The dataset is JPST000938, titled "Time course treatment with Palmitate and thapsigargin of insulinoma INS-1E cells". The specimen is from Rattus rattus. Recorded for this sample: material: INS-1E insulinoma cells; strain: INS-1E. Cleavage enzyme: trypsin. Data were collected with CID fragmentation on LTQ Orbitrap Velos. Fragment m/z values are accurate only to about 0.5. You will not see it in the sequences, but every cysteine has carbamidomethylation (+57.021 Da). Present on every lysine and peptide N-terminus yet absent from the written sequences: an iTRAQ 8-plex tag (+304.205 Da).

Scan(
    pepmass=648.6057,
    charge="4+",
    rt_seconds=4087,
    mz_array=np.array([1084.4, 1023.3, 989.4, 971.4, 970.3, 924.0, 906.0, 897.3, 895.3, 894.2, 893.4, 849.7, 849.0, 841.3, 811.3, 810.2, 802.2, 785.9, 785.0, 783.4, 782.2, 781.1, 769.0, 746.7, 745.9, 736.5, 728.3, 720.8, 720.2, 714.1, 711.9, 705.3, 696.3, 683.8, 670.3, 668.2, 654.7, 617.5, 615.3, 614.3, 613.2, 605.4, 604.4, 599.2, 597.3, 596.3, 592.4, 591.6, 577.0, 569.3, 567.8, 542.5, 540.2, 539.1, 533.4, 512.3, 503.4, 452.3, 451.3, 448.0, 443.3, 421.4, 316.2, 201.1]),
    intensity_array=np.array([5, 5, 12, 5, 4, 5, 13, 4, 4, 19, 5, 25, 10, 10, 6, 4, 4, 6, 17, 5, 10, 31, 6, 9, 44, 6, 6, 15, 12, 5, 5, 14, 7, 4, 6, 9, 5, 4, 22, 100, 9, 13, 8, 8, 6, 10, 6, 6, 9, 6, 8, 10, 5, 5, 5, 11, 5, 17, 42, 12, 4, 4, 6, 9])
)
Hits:
* M(+15.99)TDLLEEGVTVIENIYK, probability 99%
Mods: oxidation on M1
Share of listed intensity explained: 64%
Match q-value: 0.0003
Protein: Syntaxin binding protein 3 (Stxbp3, Q99PV2)
Residues: 51-67
Precursor neutral mass: 2590.394 Da
Residues the ladder does not order: M1-D3, V9-T10, N14-I15
Interpreted peaks: y(2) (614.3), b(11)-H2O 2+ (745.9), y(1) (451.3), b(4) (781.1), y(12) 2+ (849.7), y(2) M+1 (615.3), b(5) (894.2), y(1) M+1 (452.3), y(11) 2+ (785.0), y(10) 2+ (720.8), b(10) 2+ (705.3), b(8) 2+ (605.4), y(13) 2+ (906.0), b(15) 2+ (989.4), b(6) 2+ (512.3), y(6) 2+ (542.5), y(4) (841.3), y(2)-H2O or b(8)-H2O 2+ (596.3), b(4) M+1 (782.2), b(3) (668.2), b(6) (1023.3), y(5) (970.3), b(5) M+1 (895.3)